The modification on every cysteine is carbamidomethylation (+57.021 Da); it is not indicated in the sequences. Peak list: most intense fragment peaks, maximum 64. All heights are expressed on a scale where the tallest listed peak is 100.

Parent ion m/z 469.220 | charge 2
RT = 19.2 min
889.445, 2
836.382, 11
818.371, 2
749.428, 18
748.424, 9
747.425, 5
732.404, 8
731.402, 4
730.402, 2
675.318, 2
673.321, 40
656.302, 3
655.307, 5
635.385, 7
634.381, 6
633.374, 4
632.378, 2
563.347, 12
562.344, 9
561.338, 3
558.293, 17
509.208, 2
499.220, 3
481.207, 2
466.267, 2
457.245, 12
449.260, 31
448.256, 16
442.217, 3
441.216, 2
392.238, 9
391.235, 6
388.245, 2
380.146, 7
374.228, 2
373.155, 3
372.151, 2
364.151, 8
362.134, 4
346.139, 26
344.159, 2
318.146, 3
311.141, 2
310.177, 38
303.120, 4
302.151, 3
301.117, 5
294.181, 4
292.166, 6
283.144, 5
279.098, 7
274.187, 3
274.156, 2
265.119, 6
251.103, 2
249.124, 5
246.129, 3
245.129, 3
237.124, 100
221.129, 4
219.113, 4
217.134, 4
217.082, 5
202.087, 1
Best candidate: TYDTFYK - 0.99
Molecular formula: C45H60N8O14
Calculated mass: 936.4229 Da
Cleavages seen: 5 of 6
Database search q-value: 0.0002
Ion assignments:
* 237.124 = a2
* 673.321 = y5
* 310.177 = y2
* 346.139 = int DTF-H2O
* 558.293 = y4
* 457.245 = y3
* 836.382 = y6
* 364.151 = int DTF
* 380.146 = b3
* 279.098 = int YD
* 292.166 = y2-H2O
* 265.119 = b2
* 217.082 = int DT
* 283.144 = int FY-CO
* 249.124 = int TF
* 655.307 = y5-H2O
* 362.134 = b3-H2O
* 221.129 = int TF-CO
* 311.141 = int FY
* 251.103 = int YD-CO
* 818.371 = y6-H2O

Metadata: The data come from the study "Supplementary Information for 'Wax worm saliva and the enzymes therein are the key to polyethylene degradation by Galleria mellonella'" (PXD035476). The specimen is from Galleria mellonella. Saliva diluted in Tris-Cl/NaCl/DTT/glycerol buffer; tryptic peptides separated on Easy-nLC 1000 with PepMap C18 (15 cm), 60 min gradient; Q Exactive HF, data-dependent top-15 HCD, positive mode; Sequest/Proteome Discoverer search. Experimental condition: material: saliva; time: larva; medium: beeswax. The peptides result from digestion with trypsin. MS used: Q Exactive HF.